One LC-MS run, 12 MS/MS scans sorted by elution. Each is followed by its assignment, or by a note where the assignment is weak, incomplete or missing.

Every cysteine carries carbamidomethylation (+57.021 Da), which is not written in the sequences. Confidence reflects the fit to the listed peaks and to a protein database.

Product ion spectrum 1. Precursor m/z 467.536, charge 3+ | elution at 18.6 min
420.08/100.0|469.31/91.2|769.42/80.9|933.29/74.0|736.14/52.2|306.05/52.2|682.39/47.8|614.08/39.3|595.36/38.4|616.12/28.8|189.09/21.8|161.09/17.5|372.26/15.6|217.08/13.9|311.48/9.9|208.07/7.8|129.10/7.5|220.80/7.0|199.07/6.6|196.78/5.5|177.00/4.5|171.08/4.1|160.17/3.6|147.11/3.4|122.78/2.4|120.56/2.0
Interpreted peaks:
mz,ion
129.10,y1-H2O
147.11,y1
161.09,a2
171.08,b2-H2O
189.09,b2
199.07,internal SE-H2O
217.08,internal SE
372.26,y3
469.31,y4
595.36,y6-H3PO4
682.39,y7-H3PO4
769.42,y8-H3PO4
Top candidate: TSEDTSSGS[Phospho]PPKK
Certainty: very strong
Modified residues: phosphorylation on S9; Explained intensity: 47%

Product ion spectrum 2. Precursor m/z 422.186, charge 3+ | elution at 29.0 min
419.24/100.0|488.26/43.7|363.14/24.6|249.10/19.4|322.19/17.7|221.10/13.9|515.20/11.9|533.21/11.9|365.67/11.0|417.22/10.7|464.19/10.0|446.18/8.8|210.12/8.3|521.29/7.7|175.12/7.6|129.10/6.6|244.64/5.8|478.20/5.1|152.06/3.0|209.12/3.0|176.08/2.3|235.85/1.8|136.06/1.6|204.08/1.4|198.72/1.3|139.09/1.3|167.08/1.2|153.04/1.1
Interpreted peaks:
mz,ion
175.12,y1
210.12,y3(2+)
221.10,a2
244.64,y4-H3PO4(2+)
249.10,b2
322.19,y2
363.14,b3
419.24,y3
446.18,b4-H2O
464.19,b4
488.26,y4-H3PO4
533.21,b5-H2O
Top candidate: [Gln->pyro-Glu]-QHNTSKS[Phospho]PFR
Certainty: strong
Modified residues: cyclisation to pyroglutamate on the N-terminus and phosphorylation on S7; Explained intensity: 79%

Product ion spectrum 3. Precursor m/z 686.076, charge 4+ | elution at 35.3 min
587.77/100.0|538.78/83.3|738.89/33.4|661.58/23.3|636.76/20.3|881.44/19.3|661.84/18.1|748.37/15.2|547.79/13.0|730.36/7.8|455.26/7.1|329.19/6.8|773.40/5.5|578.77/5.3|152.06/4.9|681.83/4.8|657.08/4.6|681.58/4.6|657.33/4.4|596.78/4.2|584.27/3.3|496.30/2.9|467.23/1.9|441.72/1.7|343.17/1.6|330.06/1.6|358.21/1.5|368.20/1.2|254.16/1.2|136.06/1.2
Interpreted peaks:
mz,ion
254.16,b2
358.21,y3
368.20,b3
441.72,b7(2+)
455.26,y4
496.30,b4
584.27,b10-H3PO4(2+)
661.58,prec-H3PO4(4+)
661.84,prec-H3PO4(4+) M+1
681.58,prec-H2O(4+)
681.83,prec-H2O(4+) M+1
738.89,y13(2+)
773.40,y14-H3PO4(2+)
881.44,y16-H3PO4(2+)
Top candidate: RPNKQEESES[Phospho]PVDRPLTENPPNK
Certainty: strong
Modified residues: phosphorylation on S10; Explained intensity: 32%

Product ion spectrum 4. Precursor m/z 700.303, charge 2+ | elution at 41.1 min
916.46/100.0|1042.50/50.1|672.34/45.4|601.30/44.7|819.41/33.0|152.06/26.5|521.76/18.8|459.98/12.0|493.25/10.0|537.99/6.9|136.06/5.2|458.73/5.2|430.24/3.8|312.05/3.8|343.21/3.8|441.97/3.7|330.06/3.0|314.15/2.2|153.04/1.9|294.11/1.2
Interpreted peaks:
mz,ion
343.21,y3
430.24,y4
458.73,y9(2+)
493.25,y10-H3PO4(2+)
521.76,y11-H3PO4(2+)
601.30,y6
672.34,y7
819.41,y8
916.46,y9
1042.50,y11-H3PO4
Top candidate: TGTGS[Phospho]PFAGNSPAR
Certainty: very strong
Modified residues: phosphorylation on S5; Explained intensity: 83%

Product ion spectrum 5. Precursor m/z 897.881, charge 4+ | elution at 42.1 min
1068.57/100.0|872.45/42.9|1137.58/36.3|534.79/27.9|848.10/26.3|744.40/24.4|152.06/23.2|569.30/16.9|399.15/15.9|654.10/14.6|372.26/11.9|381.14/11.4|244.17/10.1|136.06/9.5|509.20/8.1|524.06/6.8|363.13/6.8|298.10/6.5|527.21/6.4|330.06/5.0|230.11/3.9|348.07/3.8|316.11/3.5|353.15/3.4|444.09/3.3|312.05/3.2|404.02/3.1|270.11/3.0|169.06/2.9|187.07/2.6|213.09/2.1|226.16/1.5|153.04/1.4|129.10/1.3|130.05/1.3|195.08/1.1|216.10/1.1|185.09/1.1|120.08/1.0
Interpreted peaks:
mz,ion
120.08,F immonium
129.10,y1-H2O
169.06,b2-H2O
187.07,b2
216.10,internal QS
226.16,y2-H2O
230.11,internal TQ
244.17,y2
298.10,b3-H2O
316.11,b3
372.26,y3
399.15,b4-H2O
527.21,b5-H2O
534.79,y9(2+)
569.30,y10-H3PO4(2+)
744.40,y6
872.45,y7
1068.57,y9
1137.58,y10-H3PO4
Top candidate: EGETQSGTFEHESQSDFQNSQS[Phospho]PVQEQDKPK
Certainty: moderate

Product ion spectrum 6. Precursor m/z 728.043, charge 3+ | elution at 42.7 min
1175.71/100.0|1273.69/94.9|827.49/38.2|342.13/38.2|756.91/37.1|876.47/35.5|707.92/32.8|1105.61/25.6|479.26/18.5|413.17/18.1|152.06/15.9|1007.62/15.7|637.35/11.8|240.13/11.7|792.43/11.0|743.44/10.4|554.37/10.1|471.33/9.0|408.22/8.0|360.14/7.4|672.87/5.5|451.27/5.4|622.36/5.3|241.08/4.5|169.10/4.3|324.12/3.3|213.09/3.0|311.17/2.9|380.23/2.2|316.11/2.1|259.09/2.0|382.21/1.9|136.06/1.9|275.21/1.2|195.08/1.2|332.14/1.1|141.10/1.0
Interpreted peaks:
mz,ion
141.10,internal AP-CO
169.10,internal AP
240.13,internal APA
241.08,b2-H2O
259.09,b2
275.21,y2
311.17,internal APAA
332.14,a3
342.13,b3-H2O
360.14,b3
382.21,y6-NH3(2+)
408.22,internal PAAPA
413.17,b4-H2O
471.33,y4
479.26,internal PAAPAA
554.37,y5-H3PO4
622.36,internal PAPVEK
637.35,y11(2+)
672.87,y12(2+)
707.92,y14-H3PO4(2+)
743.44,y15-H3PO4(2+)
756.91,y14(2+)
792.43,y15(2+)
827.49,y17-H3PO4(2+)
876.47,y17(2+)
1007.62,y9-H3PO4
1105.61,y9
1175.71,y11-H3PO4
1273.69,y11
Top candidate: [Acetyl]-SETAPAAPAAPAPVEKT[Phospho]PVKK
Certainty: very strong
Modified residues: acetylation on the N-terminus and phosphorylation on T17; Explained intensity: 94%

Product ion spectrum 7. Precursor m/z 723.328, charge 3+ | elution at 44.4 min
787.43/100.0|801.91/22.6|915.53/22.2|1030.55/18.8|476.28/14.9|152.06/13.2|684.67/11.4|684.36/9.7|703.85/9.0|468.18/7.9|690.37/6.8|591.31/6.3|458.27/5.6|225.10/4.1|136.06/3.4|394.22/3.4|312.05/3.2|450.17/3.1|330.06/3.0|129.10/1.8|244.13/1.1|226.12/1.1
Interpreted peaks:
mz,ion
225.10,b2
244.13,internal DK
394.22,y7(2+)
458.27,y8(2+)
468.18,b5-H3PO4
476.28,y4
591.31,y5
690.37,y6
703.85,y13(2+)
787.43,y7
801.91,y15(2+)
915.53,y8
1030.55,y9
Top candidate: HSSSS[Phospho]PVSGTMDKPVDLSTR
Certainty: weak
Alternatives: HSS[Phospho]SSPVSGTMDKPVDLSTR, very weak; HSSS[Phospho]SPVSGTMDKPVDLSTR, very weak
Localization is not certain.

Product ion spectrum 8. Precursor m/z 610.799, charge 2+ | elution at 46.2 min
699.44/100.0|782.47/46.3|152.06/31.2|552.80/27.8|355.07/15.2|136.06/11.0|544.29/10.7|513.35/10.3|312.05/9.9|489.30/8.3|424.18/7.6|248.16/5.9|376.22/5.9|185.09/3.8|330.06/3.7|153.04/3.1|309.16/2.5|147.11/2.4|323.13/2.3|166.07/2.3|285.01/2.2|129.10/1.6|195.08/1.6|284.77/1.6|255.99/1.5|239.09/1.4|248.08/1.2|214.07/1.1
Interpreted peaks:
mz,ion
129.10,y1-H2O
147.11,y1
185.09,a2
195.08,b2-H2O
248.16,y2
323.13,b3-H2O
376.22,y3
424.18,b4-H3PO4
489.30,y4
699.44,y6
782.47,y7-H3PO4
Top candidate: DPQT[Phospho]PILQTK
Certainty: very strong
Modified residues: phosphorylation on T4; Explained intensity: 58%

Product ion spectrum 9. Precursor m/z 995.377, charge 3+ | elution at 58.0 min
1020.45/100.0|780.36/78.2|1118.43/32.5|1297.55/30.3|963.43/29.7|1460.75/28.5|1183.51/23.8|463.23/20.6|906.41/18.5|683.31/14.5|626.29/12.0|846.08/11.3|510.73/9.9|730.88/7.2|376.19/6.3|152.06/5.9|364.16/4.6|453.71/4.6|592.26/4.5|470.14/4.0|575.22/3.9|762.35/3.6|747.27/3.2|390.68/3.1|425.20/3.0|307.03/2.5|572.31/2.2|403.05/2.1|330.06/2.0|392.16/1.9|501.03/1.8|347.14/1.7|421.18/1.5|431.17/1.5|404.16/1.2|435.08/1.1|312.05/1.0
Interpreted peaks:
mz,ion
364.16,a5
376.19,y4
390.68,y8(2+)
392.16,b5
425.20,y9-H3PO4(2+)
431.17,b6-H2O
453.71,y10-H3PO4(2+)
463.23,y5
510.73,y12-H3PO4(2+)
575.22,b8-H2O
592.26,y13-H3PO4(2+)
626.29,y6
683.31,y7
747.27,b10-H2O
762.35,y8-H2O
780.36,y8
906.41,y10-H3PO4
963.43,y11-H3PO4
1020.45,y12-H3PO4
1118.43,y12
1183.51,y13-H3PO4
1297.55,y15-H3PO4
Top candidate: GGGGYGGSGDGYNGFGNDGGYGGGS[Phospho]PGYSGGSR
Certainty: strong
Modified residues: phosphorylation on S25; Explained intensity: 85%

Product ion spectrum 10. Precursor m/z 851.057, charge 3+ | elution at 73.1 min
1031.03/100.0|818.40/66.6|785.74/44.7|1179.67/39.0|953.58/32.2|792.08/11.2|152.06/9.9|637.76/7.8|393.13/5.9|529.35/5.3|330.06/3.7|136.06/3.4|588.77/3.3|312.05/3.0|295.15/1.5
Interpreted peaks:
mz,ion
393.13,b3-H3PO4
529.35,y4
637.76,b11-H3PO4(2+)
818.40,prec-H3PO4(3+)
953.58,y8
1031.03,y18(2+)
1179.67,y10
Top candidate: S[Phospho]RS[Phospho]PPDRDATEPEPLVDQLIR
Certainty: weak

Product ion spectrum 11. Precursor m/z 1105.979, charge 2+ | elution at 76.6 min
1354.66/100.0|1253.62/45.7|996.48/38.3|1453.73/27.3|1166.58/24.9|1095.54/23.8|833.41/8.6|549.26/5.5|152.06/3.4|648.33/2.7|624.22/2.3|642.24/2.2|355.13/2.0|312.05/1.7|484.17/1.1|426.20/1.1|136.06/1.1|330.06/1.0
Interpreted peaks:
mz,ion
549.26,y5
648.33,y6
833.41,y8
996.48,y9
1095.54,y10
1166.58,y11
1253.62,y12
1354.66,y13
1453.73,y14
Top candidate: ESAS[Phospho]SSEVTSAVYNAVSEGTR
Certainty: very weak
Alternatives: ESASS[Phospho]SEVTSAVYNAVSEGTR, very weak; ES[Phospho]ASSSEVTSAVYNAVSEGTR, very weak; ESASSS[Phospho]EVTSAVYNAVSEGTR, very weak
Localization is not certain.

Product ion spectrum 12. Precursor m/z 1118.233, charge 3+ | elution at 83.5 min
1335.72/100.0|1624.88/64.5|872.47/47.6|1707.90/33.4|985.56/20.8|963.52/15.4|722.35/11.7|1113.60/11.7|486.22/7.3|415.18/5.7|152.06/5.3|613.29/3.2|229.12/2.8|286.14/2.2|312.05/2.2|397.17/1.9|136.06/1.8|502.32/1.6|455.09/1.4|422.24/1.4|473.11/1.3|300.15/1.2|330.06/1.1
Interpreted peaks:
mz,ion
229.12,b2
286.14,internal ADV
300.15,b3
397.17,b4-H2O
415.18,b4
422.24,internal PPQV
502.32,y4
872.47,y8
985.56,y9
1335.72,y25-H3PO4(2+)
1624.88,y15
Top candidate: VEADVAPPQVQGDLKT[Phospho]PDLSVQLPSADLELK
Certainty: moderate
Alternatives: VEADVAPPQVQGDLKTPDLS[Phospho]VQLPSADLELK, very weak
Localization is not certain.

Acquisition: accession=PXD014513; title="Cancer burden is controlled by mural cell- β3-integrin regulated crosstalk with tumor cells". The sample under study is from Mus musculus. The study asks how beta3-integrin on mural cells (pericytes) controls paracrine crosstalk with tumor cells. Phosphoproteomes were compared between wild-type and beta3-integrin-null pericytes, and between B16F0 melanoma cells treated for 24 hours with conditioned medium from wild-type or beta3-integrin-null pericytes. Lysis in 8 M urea, dilution to 2 M with HEPES, trypsin digestion, Oasis-HLB desalting, TiO2 phosphopeptide enrichment; LC-MS/MS on Q Exactive Plus. Conditions of this sample: extract: TiO2 phosphopeptide enrichment. Cleavage enzyme: trypsin. Acquired on Q Exactive Plus.